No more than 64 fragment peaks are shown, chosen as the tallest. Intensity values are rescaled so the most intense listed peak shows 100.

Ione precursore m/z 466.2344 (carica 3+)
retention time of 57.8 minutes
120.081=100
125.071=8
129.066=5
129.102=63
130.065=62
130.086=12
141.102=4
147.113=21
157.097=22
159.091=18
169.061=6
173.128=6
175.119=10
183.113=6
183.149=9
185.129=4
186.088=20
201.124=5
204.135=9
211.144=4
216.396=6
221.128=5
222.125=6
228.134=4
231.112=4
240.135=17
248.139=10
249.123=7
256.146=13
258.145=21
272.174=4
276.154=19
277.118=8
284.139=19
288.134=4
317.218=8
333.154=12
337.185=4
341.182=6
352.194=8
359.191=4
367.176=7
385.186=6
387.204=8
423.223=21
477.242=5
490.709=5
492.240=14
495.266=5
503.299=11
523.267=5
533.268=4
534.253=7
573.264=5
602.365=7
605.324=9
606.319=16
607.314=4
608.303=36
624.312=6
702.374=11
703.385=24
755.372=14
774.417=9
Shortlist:
  EKPWTFGQFEK [99%]
Modifications: none
Molecular formula: C67H93N15O18
Mass error: -0.7 ppm
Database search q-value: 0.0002
Measured neutral mass: 1395.681 Da
Order not fixed by the main ion series: E1-K2, P3-T5, G7-Q8
Interpreted peaks:
120.081=100 <F immonium>
125.071=8 <unknown>
129.066=5 <unknown>
129.102=63 <y(1)-H2O>
130.065=62 <unknown>
130.086=12 <y(1)-NH3>
141.102=4 <unknown>
147.113=21 <y(1)>
157.097=22 <unknown>
159.091=18 <W immonium>
169.061=6 <unknown>
173.128=6 <unknown>
175.119=10 <unknown>
183.113=6 <unknown>
183.149=9 <unknown>
185.129=4 <unknown>
186.088=20 <unknown>
201.124=5 <unknown>
204.135=9 <unknown>
211.144=4 <unknown>
216.396=6 <unknown>
221.128=5 <unknown>
222.125=6 <unknown>
228.134=4 <unknown>
231.112=4 <unknown>
240.135=17 <b(2)-H2O>
248.139=10 <unknown>
249.123=7 <unknown>
256.146=13 <unknown>
258.145=21 <b(2)>
272.174=4 <unknown>
276.154=19 <y(2)>
277.118=8 <unknown>
284.139=19 <unknown>
288.134=4 <unknown>
317.218=8 <unknown>
333.154=12 <int. FGQ>
337.185=4 <b(3)-H2O>
341.182=6 <unknown>
352.194=8 <unknown>
359.191=4 <unknown>
367.176=7 <int. PWT-H2O>
385.186=6 <int. PWT>
387.204=8 <unknown>
423.223=21 <y(3)>
477.242=5 <unknown>
490.709=5 <unknown>
492.240=14 <unknown>
495.266=5 <unknown>
503.299=11 <unknown>
523.267=5 <b(4)-H2O>
533.268=4 <y(4)-H2O>
534.253=7 <y(4)-NH3>
573.264=5 <unknown>
602.365=7 <unknown>
605.324=9 <unknown>
606.319=16 <unknown>
607.314=4 <unknown>
608.303=36 <y(5)>
624.312=6 <b(5)-H2O>
702.374=11 <unknown>
703.385=24 <unknown>
755.372=14 <y(6)>
774.417=9 <unknown>
Another precursor seems to contribute: AGVTVWLGK [z=2] - 129.066 [b(2)]; 204.135 [y(2)]; 228.134 [b(3)]; 317.218 [y(3)]; 503.299 [y(4)]; 602.365 [y(5)]

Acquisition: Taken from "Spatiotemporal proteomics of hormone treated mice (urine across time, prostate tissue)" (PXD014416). The sample derives from Mus musculus. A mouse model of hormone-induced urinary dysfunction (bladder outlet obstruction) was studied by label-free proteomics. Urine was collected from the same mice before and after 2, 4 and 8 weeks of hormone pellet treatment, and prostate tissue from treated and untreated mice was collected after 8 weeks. Experimental condition: material: prostate; treatment: untreated; time: 8 weeks. Proteins were proteolysed with trypsin. Setup: Q Exactive, HCD.